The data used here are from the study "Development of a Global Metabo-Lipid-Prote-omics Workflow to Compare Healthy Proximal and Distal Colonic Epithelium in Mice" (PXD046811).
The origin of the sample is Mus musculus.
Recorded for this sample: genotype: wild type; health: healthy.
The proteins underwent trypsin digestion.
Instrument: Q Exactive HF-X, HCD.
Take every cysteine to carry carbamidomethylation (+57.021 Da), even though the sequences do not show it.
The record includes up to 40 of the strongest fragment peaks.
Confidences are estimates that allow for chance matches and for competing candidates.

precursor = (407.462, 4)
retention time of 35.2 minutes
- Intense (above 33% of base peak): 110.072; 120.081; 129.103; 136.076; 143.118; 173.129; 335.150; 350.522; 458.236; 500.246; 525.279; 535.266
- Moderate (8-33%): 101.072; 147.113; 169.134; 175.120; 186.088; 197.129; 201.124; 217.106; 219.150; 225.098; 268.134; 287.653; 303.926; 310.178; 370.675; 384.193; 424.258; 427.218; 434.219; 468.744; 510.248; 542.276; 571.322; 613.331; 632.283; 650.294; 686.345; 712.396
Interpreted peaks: y_1-H2O at 129.103, imm(Y) at 136.076, y_4 at 500.246, imm(H) at 110.072, y_1 at 147.113, y_5 at 613.331, imm(Q) at 101.072, b_2-H2O at 197.129, y_6 at 712.396
Best hit: TIHSYQGQVISHEK, probability 0.90
Monoisotopic mass: 1625.8162 Da
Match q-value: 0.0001
From protein: Melanoma inhibitory activity protein 2 (Mia2, Q91ZV0)
Protein's organism: Mus musculus
Order taken from the database: T1-Q8, S11-E13
Likely interfering peptide: TRAELDTVCR (3+), giving y_1 at 175.120, y_2 at 335.150, y_3 at 434.219, b_4 at 458.236, y_4 at 535.266, b_5 at 571.322, y_5 at 650.294, b_6 at 686.345